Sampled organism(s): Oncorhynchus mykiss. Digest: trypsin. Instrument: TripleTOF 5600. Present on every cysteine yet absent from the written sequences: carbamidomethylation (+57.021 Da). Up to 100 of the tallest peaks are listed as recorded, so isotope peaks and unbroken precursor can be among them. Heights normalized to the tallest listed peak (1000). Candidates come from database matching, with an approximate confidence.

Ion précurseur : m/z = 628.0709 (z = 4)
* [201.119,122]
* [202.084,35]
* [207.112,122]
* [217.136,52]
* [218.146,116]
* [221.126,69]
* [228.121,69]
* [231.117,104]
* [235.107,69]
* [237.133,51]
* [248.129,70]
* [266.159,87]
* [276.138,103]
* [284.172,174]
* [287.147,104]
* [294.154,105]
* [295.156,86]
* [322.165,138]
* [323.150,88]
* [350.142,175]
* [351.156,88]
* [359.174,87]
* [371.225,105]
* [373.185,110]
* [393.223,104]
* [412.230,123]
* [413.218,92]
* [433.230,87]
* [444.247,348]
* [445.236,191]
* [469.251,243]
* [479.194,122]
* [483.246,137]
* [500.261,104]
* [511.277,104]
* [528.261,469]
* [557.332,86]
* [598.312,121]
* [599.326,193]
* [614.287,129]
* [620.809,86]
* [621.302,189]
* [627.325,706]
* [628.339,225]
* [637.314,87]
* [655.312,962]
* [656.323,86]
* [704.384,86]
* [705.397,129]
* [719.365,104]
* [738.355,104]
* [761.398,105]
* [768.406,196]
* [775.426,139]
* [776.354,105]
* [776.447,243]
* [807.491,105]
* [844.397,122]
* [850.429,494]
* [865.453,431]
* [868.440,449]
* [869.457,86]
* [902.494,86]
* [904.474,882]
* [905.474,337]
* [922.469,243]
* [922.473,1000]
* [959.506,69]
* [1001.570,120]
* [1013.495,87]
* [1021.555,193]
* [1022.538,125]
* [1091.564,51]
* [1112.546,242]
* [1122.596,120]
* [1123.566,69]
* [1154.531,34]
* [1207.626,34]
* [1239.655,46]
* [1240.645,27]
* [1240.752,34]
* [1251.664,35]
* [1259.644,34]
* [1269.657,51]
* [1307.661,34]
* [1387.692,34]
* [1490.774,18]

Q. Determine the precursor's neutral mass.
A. 2508.254 Da, which is the difference m/z − 1.00728 multiplied by 4.

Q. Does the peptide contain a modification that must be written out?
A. No, none to report.

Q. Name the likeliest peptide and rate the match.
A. YAGVHVPGSPFQFTVGPLGEGGAHK (99%)

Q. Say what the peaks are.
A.
- 284.17: y2
- 412.23: y4
- 469.25: y5
- 655.31: y7
- 768.41: y8
- 865.45: y9
- 433.23: y9++
- 922.47: y10
- 1021.56: y11
- 511.28: y11++
- 1122.60: y12
- 1269.66: y13
- 235.11: b2
- 528.26: b5
- 868.44: b9
- 483.25: b10++
- 1112.55: b11
- 620.81: b12++
- 1387.69: b13
- 266.16: y2-H2O
- 637.31: y7-H2O
- 904.47: y10-H2O
- 1251.66: y13-H2O
- 373.19: b4-H2O
- 850.43: b9-H2O
- 207.11: a2
- 500.26: a5
- 237.13: int(VH)
- 294.15: int(GVH)
- 393.22: int(GVHV)
- 621.30: int(PFQFT)
- 905.47: y10-H2O iso1

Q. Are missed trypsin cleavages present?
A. There are none.